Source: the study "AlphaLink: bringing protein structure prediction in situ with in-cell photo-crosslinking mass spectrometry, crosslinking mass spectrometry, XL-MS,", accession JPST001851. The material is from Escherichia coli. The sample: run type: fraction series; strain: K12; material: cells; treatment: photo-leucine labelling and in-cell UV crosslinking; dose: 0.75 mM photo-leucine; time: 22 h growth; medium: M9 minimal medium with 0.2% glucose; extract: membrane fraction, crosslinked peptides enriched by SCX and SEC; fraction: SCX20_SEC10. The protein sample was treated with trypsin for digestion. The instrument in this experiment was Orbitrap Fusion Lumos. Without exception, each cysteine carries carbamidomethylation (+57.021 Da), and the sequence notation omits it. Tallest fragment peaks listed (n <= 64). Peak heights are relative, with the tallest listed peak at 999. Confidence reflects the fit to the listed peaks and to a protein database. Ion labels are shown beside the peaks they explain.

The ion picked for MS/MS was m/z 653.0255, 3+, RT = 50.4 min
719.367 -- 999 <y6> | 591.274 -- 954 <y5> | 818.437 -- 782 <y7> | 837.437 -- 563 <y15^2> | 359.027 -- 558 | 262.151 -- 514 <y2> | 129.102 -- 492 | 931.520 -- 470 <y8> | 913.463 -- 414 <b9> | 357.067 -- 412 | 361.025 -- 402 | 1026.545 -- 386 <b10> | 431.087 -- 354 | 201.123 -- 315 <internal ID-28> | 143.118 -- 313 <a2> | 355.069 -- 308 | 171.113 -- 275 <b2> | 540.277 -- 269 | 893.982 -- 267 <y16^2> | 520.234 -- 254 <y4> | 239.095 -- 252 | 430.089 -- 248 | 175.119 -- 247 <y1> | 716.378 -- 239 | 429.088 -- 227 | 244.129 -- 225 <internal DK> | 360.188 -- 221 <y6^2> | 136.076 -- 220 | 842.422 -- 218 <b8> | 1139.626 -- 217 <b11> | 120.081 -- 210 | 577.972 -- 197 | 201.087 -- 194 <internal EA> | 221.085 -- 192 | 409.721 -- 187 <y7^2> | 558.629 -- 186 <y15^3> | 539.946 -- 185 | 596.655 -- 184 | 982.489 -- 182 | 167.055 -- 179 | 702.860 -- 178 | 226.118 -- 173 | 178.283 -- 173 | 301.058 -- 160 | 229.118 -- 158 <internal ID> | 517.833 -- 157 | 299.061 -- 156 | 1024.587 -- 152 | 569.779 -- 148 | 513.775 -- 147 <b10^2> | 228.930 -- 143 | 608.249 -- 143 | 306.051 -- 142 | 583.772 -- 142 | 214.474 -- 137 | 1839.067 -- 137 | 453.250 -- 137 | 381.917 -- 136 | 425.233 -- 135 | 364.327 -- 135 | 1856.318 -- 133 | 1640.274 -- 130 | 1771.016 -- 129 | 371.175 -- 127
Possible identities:
* GLIDKDEAAILVKAEESR (0.99)
Theoretical neutral mass: 1956.0528 Da
Share of listed intensity explained: 50%
Bond coverage: 11 of 17
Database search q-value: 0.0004
Protein match: Acyl-coenzyme A dehydrogenase (fadE, Q8X7R2)
Taxon: Escherichia coli
Observed mass: 1956.055 Da